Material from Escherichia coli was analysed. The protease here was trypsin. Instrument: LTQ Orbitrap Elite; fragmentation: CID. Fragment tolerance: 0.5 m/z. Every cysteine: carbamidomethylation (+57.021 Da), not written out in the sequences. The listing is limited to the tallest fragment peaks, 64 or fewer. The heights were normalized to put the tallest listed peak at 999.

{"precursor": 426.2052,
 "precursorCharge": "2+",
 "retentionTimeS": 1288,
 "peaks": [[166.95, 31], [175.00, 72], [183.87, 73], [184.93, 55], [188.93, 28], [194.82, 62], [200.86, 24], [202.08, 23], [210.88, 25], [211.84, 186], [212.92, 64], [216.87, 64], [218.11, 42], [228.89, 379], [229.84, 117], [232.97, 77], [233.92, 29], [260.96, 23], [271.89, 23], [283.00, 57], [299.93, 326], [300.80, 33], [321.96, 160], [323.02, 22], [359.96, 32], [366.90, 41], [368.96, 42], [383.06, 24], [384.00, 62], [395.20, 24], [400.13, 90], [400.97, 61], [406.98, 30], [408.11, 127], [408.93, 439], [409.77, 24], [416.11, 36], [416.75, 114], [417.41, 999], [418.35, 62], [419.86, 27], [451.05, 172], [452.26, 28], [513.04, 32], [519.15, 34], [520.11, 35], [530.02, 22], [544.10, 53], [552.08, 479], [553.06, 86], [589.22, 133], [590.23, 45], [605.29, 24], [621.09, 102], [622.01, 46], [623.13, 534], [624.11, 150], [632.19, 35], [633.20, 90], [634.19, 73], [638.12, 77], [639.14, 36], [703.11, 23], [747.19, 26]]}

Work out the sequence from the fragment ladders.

The precursor's neutral mass is 850.396 Da, given m/z 426.2052 and charge 2+.

The y-ion series, read from the C-terminus, with a start of 19.018 (water plus a proton):
y1 175.00: +155.98 = R
y2 321.96: +146.96 = F
y3 451.05: +129.09 = E
y4 552.08: +101.03 = T
y5 623.13: +71.05 = A
Difference between MH+ and the last y ion: 228.27 = tentatively D + L/I, or E + V, or M + P, or N + N, order unknown

Stepping through the b ions from the N-terminus, beginning from a proton (1.007):
b2 228.89: +227.88 = tentatively D + L/I, or E + V, or M + P, or N + N, order unknown
b3 299.93: +71.04 = A
b5 530.02: +230.09 = tentatively D + D, or E + T, or M + V, order unknown
From the last b ion to the whole peptide (MH+ - H2O): 303.37 = tentatively F + R, or M(+15.99) + R, order unknown

That gives (227.88 Da)ATEFR; these steps do not settle the rest.

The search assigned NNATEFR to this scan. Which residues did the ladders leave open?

227.88 Da is NN, whose residues add up to 228.086.
Peptide mass: 850.393 Da (calculated).

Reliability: near certain, 99%
Fragment ions: 175.00 is y1 | 321.96 is y2 | 451.05 is y3 | 552.08 is y4 | 623.13 is y5 | 228.89 is b2 | 299.93 is b3 | 530.02 is b5 | 210.88 is b2-H2O | 211.84 is b2-NH3 | 283.00 is b3-NH3 | 383.06 is b4-H2O | 384.00 is b4-NH3 | 513.04 is b5-NH3 | 200.86 is a2 | 271.89 is a3 | 417.41 is p-H2O++ | 553.06 is y4 13C | 624.11 is y5 13C